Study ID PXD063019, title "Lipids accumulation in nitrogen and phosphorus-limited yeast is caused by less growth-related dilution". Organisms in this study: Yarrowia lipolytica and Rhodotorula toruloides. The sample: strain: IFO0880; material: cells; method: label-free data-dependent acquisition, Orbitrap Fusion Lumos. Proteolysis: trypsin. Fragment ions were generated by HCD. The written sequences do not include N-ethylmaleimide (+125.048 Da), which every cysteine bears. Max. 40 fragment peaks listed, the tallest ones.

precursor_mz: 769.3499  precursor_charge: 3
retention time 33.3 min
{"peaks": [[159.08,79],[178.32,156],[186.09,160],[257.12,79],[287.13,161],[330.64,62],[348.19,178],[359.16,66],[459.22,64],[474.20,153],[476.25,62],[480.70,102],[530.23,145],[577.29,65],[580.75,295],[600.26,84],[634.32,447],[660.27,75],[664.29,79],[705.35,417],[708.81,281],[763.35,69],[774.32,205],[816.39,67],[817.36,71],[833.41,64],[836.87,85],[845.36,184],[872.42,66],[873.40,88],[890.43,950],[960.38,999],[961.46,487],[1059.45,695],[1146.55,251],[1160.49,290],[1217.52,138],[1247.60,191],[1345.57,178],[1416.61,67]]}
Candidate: RSDDWNADVTGQAGQAGTQGSGK
Reliability: 99%
Competing matches: none close
Modified residues: none | Theoretical neutral mass: 2305.0319 Da | Intensity explained: 98% | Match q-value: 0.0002 | Residues whose order the peaks leave open: R1-D3, G20-K23
Fragment assignments: 960.38 (b8), 890.43 (y10), 1059.45 (b9), 961.46 (y11), 634.32 (y7), 705.35 (y8), 580.75 (b10++), 1160.49 (b10), 708.81 (b13++), 1146.55 (y13), 774.32 (b6), 1247.60 (y14), 845.36 (b7), 348.19 (y4), 1345.57 (b12), 287.13 (internal TGQ), 186.09 (internal NA), 474.20 (b4), 530.23 (b9++), 1217.52 (b11), 480.70 (b8++), 873.40 (y10-NH3), 836.87 (b16++), 600.26 (b11-H2O++), 159.08 (internal TG), 257.12 (internal GQA), 664.29 (b12-H2O++), 660.27 (b5), 817.36 (a7), 763.35 (parent-H2O+++), 816.39 (y9-NH3), 1416.61 (b13), 872.42 (y10-H2O), 359.16 (b3), 577.29 (y6), 459.22 (y5-NH3), 833.41 (y9), 330.64 (b5++), 476.25 (y5)